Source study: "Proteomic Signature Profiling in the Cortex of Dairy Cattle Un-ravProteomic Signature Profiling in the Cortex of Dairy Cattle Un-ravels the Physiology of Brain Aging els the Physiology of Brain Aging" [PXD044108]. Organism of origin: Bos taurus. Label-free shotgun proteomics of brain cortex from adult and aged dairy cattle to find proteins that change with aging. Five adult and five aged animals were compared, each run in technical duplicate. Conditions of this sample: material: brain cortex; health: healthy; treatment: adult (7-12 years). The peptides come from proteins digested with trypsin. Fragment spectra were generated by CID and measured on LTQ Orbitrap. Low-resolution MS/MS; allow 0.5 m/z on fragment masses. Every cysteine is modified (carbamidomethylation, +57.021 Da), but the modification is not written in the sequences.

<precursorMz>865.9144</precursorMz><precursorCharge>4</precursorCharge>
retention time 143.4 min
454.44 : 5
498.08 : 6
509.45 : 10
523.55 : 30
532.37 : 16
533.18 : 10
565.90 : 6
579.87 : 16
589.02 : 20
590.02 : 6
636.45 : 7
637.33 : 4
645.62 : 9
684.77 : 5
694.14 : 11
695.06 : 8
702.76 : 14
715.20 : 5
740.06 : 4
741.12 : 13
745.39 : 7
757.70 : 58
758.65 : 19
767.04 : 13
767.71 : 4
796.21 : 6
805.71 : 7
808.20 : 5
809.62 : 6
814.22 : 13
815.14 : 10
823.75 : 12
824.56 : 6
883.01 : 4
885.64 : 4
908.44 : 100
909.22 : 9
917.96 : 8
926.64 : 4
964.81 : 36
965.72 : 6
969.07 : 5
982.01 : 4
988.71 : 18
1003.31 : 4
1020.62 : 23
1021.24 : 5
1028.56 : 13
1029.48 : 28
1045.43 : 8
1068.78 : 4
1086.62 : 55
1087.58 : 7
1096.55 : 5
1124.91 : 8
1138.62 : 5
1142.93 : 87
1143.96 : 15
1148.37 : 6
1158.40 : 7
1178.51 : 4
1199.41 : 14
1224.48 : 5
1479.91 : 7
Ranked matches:
#1 EGSSHNWQHIIDQIGMFCYTGLKPEQVER via the M+1 peak (low)
#2 EGSSHNWQHIIDQIGMFCYTGLKPEQ[Deamidated]VER (very low)
#3 EGSSHNWQHIIDQ[Deamidated]IGMFCYTGLKPEQVER (very low)
Peak identities, taking the likeliest candidate: 1142.93 [y_19(2+)], 757.70 [y_6], 964.81 [y_16(2+)], 589.02 [b_10(2+)], 758.65 [y_6+i], 532.37 [b_9(2+)], 1199.41 [y_20(2+)], 702.76 [b_12(2+)], 1028.56 [y_17(2+)], 767.04 [b_13(2+)], 814.22 [y_13(2+) or b_14-18(2+)], 823.75 [b_14(2+)], 645.62 [b_11(2+)], 1045.43 [b_9-18], 1479.91 [y_12], 498.08 [b_5], 1138.62 [y_10-18], 885.64 [y_7]